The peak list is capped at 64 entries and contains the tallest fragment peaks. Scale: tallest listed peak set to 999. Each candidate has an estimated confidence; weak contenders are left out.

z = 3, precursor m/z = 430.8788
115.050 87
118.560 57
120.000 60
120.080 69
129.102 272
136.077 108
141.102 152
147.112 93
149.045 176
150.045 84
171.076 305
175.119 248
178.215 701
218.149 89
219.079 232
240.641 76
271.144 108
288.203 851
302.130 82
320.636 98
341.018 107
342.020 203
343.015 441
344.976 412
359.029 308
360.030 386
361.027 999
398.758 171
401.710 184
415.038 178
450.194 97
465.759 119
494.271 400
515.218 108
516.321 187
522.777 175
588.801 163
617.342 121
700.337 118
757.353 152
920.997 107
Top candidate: DMK(gg)NREDLR (0.99)
Molecular formula: C50H87N19O19S
Calculated monoisotopic mass: 1289.6146 Da
Intensity explained: 19%
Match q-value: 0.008
Protein match: Exosome complex exonuclease RRP44 (DIS3, Q9Y2L1)
Residues: 463-471
Measured neutral mass: 1289.615 Da
Stretches of unproven order: D1-M2, R5-D7
Fragment assignments:
175.12 y1
219.08 a2
288.20 y2
302.13 b4 2+
401.71 y6 2+
522.78 y7 2+

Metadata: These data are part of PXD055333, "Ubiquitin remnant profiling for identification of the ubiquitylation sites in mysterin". The sample derives from Homo sapiens. Conditions of this sample: strain: HEK293T; material: cells; genotype: mysterin ATPase mutant (K2426A/K2775A) overexpression; extract: K-ε-GG ubiquitin remnant peptide enrichment. Enzymatic digestion was performed using trypsin. Precursors were fragmented using HCD; instrument: Orbitrap Fusion Lumos.